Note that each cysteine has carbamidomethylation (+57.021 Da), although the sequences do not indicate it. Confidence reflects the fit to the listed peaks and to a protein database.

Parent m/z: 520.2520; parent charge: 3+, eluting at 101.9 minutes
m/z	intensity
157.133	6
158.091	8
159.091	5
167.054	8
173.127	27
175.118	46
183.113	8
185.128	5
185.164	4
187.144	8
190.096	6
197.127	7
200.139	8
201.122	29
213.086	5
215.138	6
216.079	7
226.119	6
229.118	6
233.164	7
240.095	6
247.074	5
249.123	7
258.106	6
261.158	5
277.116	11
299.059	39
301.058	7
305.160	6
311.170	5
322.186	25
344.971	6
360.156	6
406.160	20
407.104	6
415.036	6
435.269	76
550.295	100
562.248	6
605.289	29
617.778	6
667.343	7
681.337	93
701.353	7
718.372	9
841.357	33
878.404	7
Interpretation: AKFEELCMDLFR
ID confidence: confident, 99%
Modifications: only the fixed ones; Molecular formula: C69H107N17O20S2; Calculated monoisotopic mass: 1557.7320 Da; Precursor error: +1.4 ppm; Explained intensity: 74%; Cleavages seen: 8 of 11; Precursor neutral mass: 1557.734 Da
Annotated peaks: y1 = 175.12; y2 = 322.19; y3 = 435.27; y4 = 550.30; y5 = 681.34; y6 = 841.36; b2 = 200.14; b5 = 605.29; b6 = 718.37; b7 = 878.40; y1-NH3 = 158.09; y2-NH3 = 305.16; b2-NH3 = 183.11; b6-NH3 = 701.35; DL-CO internal = 201.12; DL internal = 229.12; LF-CO internal = 233.16; MD internal = 247.07; FE-CO internal = 249.12; LF internal = 261.16; FE internal = 277.12; MDL internal = 360.16; FEE internal = 406.16; CMD internal = 407.10

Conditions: Proteolysis was carried out with trypsin. Instrument | Q Exactive.